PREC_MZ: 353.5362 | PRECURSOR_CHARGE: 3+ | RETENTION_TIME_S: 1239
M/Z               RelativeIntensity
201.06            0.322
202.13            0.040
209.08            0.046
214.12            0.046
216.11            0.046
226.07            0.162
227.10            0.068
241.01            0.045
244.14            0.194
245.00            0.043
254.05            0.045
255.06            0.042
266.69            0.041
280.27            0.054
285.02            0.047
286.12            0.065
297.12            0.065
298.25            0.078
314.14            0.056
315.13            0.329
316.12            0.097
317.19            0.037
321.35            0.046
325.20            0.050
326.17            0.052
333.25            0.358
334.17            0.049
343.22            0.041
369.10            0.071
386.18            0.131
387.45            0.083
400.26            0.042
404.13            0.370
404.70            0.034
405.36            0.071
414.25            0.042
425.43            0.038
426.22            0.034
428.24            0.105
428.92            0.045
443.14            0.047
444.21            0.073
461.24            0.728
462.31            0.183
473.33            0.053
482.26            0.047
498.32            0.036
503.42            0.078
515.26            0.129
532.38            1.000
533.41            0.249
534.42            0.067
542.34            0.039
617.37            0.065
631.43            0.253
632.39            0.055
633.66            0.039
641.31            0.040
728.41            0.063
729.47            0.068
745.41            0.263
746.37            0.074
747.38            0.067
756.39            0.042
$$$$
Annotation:
y3	404.13
y4	461.24
y5	532.38
y5^2+	266.69
y6	631.43
y7	745.41
b3	314.14
b4	428.24
b8	756.39
y3-H2O	386.18
y5-NH3	515.26
y4 13C	462.31
y5 13C	533.41
y6 13C	632.39
y7 13C	746.37
Candidate sequences:
1) LAENVAGTRK (almost certain, 99%)
Formula: C44H79N15O15
Precursor mass error: -1.2 ppm
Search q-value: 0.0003
Measured neutral mass: 1057.587 Da
Stretches of unproven order: L1-E3, R9-K10

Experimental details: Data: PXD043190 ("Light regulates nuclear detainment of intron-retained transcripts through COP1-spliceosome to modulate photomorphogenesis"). The analysed material came from Arabidopsis thaliana. Sample conditions: genotype: DCS5 overexpression (YFP tag); treatment: immunoprecipitation bait DCS5 (YFP tag). Digestion: trypsin. The spectra come from Orbitrap Fusion, and fragmentation was by HCD. Fragments were measured at unit resolution, so match them within 0.5 m/z.